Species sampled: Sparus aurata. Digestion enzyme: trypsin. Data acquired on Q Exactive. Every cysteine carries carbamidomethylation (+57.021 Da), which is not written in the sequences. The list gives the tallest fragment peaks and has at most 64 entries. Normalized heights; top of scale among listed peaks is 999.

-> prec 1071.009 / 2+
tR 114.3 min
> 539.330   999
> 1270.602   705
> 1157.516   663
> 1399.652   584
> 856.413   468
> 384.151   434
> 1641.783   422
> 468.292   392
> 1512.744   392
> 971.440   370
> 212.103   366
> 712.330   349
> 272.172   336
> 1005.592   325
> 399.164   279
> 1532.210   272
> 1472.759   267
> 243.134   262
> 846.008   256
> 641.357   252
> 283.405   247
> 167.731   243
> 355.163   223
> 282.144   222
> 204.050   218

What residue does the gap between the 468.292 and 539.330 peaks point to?
The two peaks differ by 71.038; this matches alanine (A), residue mass 71.037.

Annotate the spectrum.
| m/z | ion |
|---|---|
| 272.172 | y_2 |
| 468.292 | y_4 |
| 539.330 | y_5 |
| 856.413 | y_8 |
| 971.440 | y_9 |
| 1157.516 | y_10 |
| 1270.602 | y_11 |
| 1399.652 | y_12 |
| 1512.744 | y_13 |
| 384.151 | b_4-H2O |
| 243.134 | int IE |

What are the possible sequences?
ESGQVQIELWDSDDAPVPR
Match probability: 99%